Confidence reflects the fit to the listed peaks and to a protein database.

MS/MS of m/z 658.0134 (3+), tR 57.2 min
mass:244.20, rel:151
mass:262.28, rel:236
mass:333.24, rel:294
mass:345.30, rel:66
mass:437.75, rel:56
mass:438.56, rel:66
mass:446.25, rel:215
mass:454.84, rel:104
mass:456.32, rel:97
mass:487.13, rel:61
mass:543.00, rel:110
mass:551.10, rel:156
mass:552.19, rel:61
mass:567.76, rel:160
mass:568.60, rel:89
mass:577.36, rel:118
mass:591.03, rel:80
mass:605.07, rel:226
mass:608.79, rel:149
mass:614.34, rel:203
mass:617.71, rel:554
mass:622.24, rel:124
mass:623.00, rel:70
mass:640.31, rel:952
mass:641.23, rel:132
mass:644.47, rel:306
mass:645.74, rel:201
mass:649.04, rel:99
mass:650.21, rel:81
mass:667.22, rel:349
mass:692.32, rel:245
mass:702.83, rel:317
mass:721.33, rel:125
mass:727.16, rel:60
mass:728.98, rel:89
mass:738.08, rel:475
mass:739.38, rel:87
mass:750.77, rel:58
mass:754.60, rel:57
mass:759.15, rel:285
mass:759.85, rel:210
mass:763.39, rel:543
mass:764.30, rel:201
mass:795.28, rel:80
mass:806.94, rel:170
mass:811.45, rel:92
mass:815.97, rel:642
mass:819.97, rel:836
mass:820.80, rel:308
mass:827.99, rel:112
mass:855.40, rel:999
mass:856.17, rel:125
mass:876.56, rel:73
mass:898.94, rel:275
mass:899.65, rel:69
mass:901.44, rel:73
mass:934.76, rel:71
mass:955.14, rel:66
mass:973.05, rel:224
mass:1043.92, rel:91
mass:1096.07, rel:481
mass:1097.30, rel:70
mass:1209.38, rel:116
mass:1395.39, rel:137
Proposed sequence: GGNIILVAGDDAIADMLASR (confidence 0.99)
PTMs: none | Elemental formula: C83H142N24O29S | Precursor mass error: +4.5 ppm | Bond coverage: 14 of 19 | Order not shown by the fragments: G1-I4, D10-A12
Ion assignments: 244.20: y2-H2O, 262.28: y2, 333.24: y3, 446.25: y4, 577.36: y5, 608.79: y12-H2O^2, 617.71: y12^2, 644.47: y13-H2O^2, 667.22: b7, 692.32: y6, 702.83: y14^2, 721.33: b8-NH3, 759.85: y15^2, 763.39: y7, 764.30: y7 isotope, 795.28: b9, 806.94: y16-H2O^2, 811.45: b17-H2O^2, 815.97: y16^2, 876.56: y8, 899.65: b19^2

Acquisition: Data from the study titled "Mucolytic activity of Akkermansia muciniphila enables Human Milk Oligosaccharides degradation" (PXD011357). Species: Akkermansia muciniphila ATCC BAA-835. Recorded for this sample: strain: Muc T (ATCC BAA-835); material: cells; genotype: wild type; medium: basal medium with 0.5% purified mucin; time: 15 h. Proteolysis: trypsin. Precursors were fragmented using CID; instrument: LTQ Orbitrap. Fragment m/z values are accurate only to about 0.5.